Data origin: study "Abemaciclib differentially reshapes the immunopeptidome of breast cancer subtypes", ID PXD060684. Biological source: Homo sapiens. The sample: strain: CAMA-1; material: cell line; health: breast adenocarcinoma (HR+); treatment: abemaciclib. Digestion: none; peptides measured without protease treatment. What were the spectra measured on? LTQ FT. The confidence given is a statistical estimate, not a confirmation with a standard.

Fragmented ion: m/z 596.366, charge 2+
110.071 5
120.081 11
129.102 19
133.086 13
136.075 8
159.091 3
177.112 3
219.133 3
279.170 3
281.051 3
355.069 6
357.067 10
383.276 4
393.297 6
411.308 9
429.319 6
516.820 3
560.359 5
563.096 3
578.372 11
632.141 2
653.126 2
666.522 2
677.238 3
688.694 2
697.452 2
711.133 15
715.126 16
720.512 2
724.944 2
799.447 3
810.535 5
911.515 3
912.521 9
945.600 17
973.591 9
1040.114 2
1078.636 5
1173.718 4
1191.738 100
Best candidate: RIIKWLYSI (0.90)
Modifications: none; Bonds covered: 4 of 8; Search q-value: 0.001; From protein: Protein FAM110B (FAM110B, Q8TC76); Location: 350-358; Taxon: Homo sapiens; Observed mass: 1190.717 Da; Order not fixed by the main ion series: R1-I3, K4-W5, S8-I9
Peak identities:
m/z 136.075: imm(Y)
m/z 159.091: imm(W)
m/z 219.133: y(2)
m/z 383.276: b(3)
m/z 697.452: b(5)
m/z 810.535: b(6)
m/z 945.600: a(7)
m/z 973.591: b(7)